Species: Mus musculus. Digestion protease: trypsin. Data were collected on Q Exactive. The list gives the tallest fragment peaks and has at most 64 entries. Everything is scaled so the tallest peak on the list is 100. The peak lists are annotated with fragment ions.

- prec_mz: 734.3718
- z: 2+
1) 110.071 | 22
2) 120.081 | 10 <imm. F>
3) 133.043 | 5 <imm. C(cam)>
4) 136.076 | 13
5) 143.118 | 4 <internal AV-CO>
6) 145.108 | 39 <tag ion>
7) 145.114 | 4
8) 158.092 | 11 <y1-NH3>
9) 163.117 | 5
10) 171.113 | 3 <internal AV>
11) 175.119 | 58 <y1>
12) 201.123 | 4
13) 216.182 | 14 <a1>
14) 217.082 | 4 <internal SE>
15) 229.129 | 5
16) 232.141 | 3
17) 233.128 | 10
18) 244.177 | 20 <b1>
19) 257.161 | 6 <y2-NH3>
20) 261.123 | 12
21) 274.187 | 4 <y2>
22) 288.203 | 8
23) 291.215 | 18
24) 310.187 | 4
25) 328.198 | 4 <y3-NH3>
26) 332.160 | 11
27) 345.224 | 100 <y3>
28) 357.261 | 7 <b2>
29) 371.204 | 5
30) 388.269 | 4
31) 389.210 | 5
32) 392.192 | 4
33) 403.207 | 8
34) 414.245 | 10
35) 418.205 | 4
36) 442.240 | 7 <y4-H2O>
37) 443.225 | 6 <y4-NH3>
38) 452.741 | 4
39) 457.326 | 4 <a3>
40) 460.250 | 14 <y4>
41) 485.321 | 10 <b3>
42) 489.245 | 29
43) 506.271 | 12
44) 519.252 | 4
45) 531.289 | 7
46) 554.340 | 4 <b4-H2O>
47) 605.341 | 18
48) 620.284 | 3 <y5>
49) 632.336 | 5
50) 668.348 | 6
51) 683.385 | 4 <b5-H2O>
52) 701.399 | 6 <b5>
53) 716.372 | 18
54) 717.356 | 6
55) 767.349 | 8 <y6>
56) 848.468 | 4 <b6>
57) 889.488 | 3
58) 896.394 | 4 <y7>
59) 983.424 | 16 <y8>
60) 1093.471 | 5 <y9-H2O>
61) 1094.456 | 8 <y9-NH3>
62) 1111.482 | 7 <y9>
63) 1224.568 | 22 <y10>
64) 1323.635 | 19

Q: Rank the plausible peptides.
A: [iTRAQ4plex]-VLQSEFC[Carbamidomethyl]N[Deamidated]AVR [almost certain]